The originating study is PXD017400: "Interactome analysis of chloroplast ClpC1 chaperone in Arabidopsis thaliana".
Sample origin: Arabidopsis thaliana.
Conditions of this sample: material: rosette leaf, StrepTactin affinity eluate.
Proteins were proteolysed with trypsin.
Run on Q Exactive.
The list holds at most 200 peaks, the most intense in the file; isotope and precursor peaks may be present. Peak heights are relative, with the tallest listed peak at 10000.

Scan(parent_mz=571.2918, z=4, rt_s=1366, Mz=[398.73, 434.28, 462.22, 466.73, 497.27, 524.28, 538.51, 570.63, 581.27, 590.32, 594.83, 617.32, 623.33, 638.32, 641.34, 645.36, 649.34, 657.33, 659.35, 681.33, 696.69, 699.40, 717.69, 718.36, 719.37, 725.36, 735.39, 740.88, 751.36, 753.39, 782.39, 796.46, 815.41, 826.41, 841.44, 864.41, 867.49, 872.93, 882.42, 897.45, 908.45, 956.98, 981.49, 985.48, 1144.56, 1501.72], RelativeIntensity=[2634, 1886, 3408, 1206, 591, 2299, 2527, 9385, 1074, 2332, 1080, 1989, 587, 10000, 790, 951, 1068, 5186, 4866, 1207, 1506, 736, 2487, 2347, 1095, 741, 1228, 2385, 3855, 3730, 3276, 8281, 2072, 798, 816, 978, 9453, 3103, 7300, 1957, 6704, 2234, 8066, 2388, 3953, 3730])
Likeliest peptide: IQAGPADKPM(+15.99)IYVEYKGEEK [99%]
Intensity explained: 50%; Stretches of unproven order: I1-A3, P9-I11, G17-K20
Explained peaks: y(4) at 462.22; y(5) at 590.32; y(16) 3+ at 638.32; y(17) 3+ at 657.33; y(12)-CH4SO 2+ at 719.37; y(12) 2+ at 751.36; y(6) at 753.39; y(13) 2+ at 815.41; y(7)-H2O at 864.41; y(14) 2+ at 872.93; y(7) at 882.42; y(15) 2+ at 908.45; y(16) 2+ at 956.98; y(8) at 981.49; y(17) 2+ at 985.48; y(9) at 1144.56; y(12) at 1501.72